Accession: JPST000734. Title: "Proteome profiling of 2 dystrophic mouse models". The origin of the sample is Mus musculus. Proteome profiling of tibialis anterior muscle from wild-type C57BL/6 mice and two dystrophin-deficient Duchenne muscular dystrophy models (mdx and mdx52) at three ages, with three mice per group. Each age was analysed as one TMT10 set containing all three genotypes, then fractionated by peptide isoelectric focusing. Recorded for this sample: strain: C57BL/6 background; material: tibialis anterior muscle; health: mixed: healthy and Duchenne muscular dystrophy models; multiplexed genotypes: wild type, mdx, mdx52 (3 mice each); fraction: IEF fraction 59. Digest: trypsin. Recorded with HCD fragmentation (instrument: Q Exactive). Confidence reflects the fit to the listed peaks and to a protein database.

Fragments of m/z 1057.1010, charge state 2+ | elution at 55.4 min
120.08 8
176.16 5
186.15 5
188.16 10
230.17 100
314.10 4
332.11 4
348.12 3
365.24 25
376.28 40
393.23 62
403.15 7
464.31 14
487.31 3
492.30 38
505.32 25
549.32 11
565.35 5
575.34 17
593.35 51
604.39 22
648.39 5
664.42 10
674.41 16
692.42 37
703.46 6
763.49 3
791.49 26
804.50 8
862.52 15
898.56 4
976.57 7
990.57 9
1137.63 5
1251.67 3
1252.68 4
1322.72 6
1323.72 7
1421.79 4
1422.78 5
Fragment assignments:
120.08,immonium F
230.17,intact tag
365.24,a_1
376.28,y_1
393.23,b_1
464.31,a_2
487.31,y_2-H2O
492.30,b_2
505.32,y_2
565.35,a_3
575.34,b_3-H2O
593.35,b_3
604.39,y_3
664.42,a_4
674.41,b_4-H2O
692.42,b_4
703.46,y_4
763.49,a_5
791.49,b_5
804.50,y_5
862.52,b_6
976.57,b_7
990.57,y_7
1137.63,y_8
1251.67,y_9
1252.68,y_9 iso1
1322.72,y_10
1323.72,y_10 iso1
1421.79,y_11
1422.78,y_11 iso1
Putative IDs:
1) [TMT6plex]-YVTVVANFGETVVEK[TMT6plex] (prob. 0.99)
Mods: a TMT 6/10/11-plex tag on the N-terminus and a TMT 6/10/11-plex tag on K15 | Formula: C92[13C]8H159N19[15N]2O28 | Theoretical neutral mass: 2112.1873 Da | Precursor mass error: +0.1 ppm | Matched intensity: 91% | Bonds covered: 13 of 14 | From protein: Complement C3 (C3, P01027) | Residues: 106-120 | Neutral mass: 2112.187 Da | Order not fixed by the main ion series: G9-E10